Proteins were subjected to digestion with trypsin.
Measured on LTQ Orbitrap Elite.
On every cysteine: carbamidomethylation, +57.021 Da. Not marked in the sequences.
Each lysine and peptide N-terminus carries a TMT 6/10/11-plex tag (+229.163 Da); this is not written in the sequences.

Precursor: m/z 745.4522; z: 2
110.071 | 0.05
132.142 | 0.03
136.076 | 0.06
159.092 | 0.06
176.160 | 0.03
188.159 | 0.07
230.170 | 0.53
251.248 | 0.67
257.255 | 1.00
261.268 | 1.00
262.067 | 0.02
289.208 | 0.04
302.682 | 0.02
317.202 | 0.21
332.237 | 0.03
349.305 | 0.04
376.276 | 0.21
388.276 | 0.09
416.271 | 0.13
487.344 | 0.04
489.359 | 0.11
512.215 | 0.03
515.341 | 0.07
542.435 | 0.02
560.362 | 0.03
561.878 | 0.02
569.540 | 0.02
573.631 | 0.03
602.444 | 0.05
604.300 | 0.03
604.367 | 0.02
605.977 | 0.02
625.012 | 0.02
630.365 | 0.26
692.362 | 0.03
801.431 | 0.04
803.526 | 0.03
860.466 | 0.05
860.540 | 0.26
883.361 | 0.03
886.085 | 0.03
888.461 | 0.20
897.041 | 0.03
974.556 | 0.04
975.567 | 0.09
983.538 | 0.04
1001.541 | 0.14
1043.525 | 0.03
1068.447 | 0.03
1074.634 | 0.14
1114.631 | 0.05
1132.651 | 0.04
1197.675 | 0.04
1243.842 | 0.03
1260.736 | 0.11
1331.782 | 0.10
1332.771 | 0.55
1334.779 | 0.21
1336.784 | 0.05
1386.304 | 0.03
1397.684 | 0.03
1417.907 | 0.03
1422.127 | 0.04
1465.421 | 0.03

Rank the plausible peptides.
SVVDGGGSILK [0.99]

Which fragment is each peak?
y1 at 376.276; y2 at 489.359; y3 at 602.444; y6 at 803.526; y7 at 860.540; y8 at 975.567; y9 at 1074.634; b1 at 317.202; b2 at 416.271; b3 at 515.341; b4 at 630.365; b7 at 801.431; b8 at 888.461; b9 at 1001.541; b10 at 1114.631; b9-H2O at 983.538; a1 at 289.208; a2 at 388.276; a3 at 487.344; a8 at 860.466; tag ion at 230.170

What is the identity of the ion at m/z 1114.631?
You are looking at b10 at m/z 1114.631, which corresponds to the first 10 residues (SVVDGGGSIL), charge 1+.

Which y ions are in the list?
y1, y2, y3, y6, y7, y8 and y9.

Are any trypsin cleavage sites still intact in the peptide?
Missed sites: 0.